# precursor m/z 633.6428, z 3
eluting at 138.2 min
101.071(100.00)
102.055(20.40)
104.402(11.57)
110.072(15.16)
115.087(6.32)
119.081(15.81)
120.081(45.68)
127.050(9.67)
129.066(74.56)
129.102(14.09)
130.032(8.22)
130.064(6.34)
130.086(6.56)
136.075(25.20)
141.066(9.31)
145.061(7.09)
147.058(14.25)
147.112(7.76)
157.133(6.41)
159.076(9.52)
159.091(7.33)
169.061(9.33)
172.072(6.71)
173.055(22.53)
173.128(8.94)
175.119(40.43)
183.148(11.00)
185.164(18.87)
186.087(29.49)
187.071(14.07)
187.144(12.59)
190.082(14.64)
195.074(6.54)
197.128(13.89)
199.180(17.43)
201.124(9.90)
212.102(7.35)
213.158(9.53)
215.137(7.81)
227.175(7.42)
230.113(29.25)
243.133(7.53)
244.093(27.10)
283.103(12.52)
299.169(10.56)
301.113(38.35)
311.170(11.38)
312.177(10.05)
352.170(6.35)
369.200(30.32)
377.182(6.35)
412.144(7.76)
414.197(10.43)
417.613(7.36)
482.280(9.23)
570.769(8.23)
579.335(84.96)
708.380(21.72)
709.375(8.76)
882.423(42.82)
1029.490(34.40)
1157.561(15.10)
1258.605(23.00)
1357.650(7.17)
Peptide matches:
1. GADGQIVTQFC(+71.04)EPIGHR, 90%
Mods: propionamide on C11 | Formula: C81H127N25O26S | Bonds covered: 14 of 16 | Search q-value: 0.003 | From protein: Formate-dependent phosphoribosylglycinamide formyltransferase (purT, Q7WEY0) | Organism: Bordetella bronchiseptica | Precursor neutral mass: 1897.907 Da | Order taken from the database: G1-A2, Q5-I6
Identified fragments: a2 (101.071); immonium E (102.055); immonium H (110.072); immonium F (120.081); b2 (129.066); int DG-CO (145.061); int AD-CO (159.076); int DG (173.055); int VT-CO (173.128); y1 (175.119); int IV-CO (185.164); int GQ (186.087); int AD (187.071); int VT (201.124); int TQ-H2O (212.102); int IV (213.158); int TQ (230.113); b3 (244.093); b4-H2O (283.103); int GQI (299.169); b4 (301.113); y2 (312.177); y3-NH3 (352.170); y3 (369.200); int TQF (377.182); b5-NH3 (412.144); int DGQI (414.197); y4 (482.280); y9-NH3++ (570.769); y5 (579.335); y6 (708.380); y7 (882.423); y8 (1029.490); y9 (1157.561); y10 (1258.605); y11 (1357.650)

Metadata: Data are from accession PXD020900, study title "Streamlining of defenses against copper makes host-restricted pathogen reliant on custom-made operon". The specimen is from Bordetella bronchiseptica. Sample details: material: cells; medium: Stainer-Scholte medium. Enzyme: trypsin. Acquisition instrument: Q Exactive.